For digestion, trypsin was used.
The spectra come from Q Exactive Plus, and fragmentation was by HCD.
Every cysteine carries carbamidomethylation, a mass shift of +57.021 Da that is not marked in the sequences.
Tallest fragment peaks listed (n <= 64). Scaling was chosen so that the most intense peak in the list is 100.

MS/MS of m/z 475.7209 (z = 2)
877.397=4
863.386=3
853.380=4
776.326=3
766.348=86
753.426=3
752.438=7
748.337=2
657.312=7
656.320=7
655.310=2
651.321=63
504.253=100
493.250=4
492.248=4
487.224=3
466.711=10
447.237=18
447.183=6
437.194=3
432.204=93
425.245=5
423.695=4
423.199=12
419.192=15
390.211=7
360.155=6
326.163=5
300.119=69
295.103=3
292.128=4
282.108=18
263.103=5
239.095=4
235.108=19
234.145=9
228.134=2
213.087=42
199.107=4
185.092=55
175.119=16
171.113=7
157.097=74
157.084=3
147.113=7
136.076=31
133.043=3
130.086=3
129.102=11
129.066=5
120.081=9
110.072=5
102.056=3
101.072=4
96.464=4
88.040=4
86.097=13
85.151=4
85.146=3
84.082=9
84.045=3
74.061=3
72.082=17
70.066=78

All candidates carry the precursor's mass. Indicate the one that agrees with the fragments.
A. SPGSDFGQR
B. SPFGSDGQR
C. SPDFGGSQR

Option: C; peptide: SPDFGGSQR.

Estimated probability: 99%
Ion assignments:
| m/z | ion |
|---|---|
| 70.066 | imm(P) |
| 84.045 | imm(Q-NH3) |
| 88.040 | imm(D) |
| 101.072 | imm(Q) |
| 120.081 | imm(F) |
| 157.097 | a2 |
| 175.119 | y1 |
| 185.092 | b2 |
| 213.087 | int. PD |
| 235.108 | int. DF-CO |
| 263.103 | int. DF |
| 282.108 | b3-H2O |
| 300.119 | b3 |
| 326.163 | y6 2+ |
| 360.155 | int. PDF |
| 390.211 | y3 |
| 419.192 | a4 |
| 423.199 | y8-H2O 2+ |
| 423.695 | y8-NH3 2+ |
| 432.204 | y8 2+ |
| 447.183 | b4 |
| 466.711 | precursor-H2O 2+ |
| 487.224 | y5-NH3 |
| 504.253 | y5 |
| 651.321 | y6 |
| 748.337 | y7-H2O |
| 766.348 | y7 |
| 776.326 | b8 |